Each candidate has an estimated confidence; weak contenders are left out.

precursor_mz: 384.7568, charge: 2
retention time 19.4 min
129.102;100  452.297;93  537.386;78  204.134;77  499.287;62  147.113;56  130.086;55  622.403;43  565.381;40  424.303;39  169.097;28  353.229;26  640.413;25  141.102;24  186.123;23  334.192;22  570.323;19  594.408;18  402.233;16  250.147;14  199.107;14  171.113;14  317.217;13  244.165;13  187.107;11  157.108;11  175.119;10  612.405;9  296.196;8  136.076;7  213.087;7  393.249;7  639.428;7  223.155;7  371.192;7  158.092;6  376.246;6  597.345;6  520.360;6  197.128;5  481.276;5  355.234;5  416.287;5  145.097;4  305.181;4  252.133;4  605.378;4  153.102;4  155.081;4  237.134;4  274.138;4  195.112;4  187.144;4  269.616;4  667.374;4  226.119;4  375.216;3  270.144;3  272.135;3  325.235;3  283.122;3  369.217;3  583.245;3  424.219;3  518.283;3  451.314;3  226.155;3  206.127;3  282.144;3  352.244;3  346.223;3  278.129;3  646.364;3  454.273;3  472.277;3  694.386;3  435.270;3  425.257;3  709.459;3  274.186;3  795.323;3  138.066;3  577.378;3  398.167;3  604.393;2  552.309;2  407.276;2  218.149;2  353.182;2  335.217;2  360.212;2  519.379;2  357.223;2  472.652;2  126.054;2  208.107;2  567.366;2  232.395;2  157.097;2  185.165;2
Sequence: RPVVIGK
P(correct): 99%
Mods: none
Molecular formula: C35H65N11O8
Precursor error: -3.5 ppm
Explained intensity: 60%
Backbone bonds with an ion: 5 of 6
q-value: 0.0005
Residues the ladder does not order: P2-V3
Identified fragments: 129.102 -> y1-18; 452.297 -> b4; 537.386 -> a5; 204.134 -> y2; 147.113 -> y1; 130.086 -> y1-17; 622.403 -> b6; 565.381 -> b5; 424.303 -> a4; 353.229 -> b3; 186.123 -> y2-18; 594.408 -> a6; 317.217 -> y3; 187.107 -> y2-17; 612.405 -> y6; 296.196 -> internal PVV; 376.246 -> prec-17(2+); 416.287 -> y4; 605.378 -> b6-17; 237.134 -> b2-17; 325.235 -> a3; 435.270 -> b4-17; 274.186 -> b5-18(2+); 604.393 -> b6-18; 335.217 -> b3-18

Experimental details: The sample was obtained from Marchantia polymorpha. Protein digestion was performed with trypsin. Fragmentation was carried out by HCD, with Orbitrap Exploris 480 as the instrument.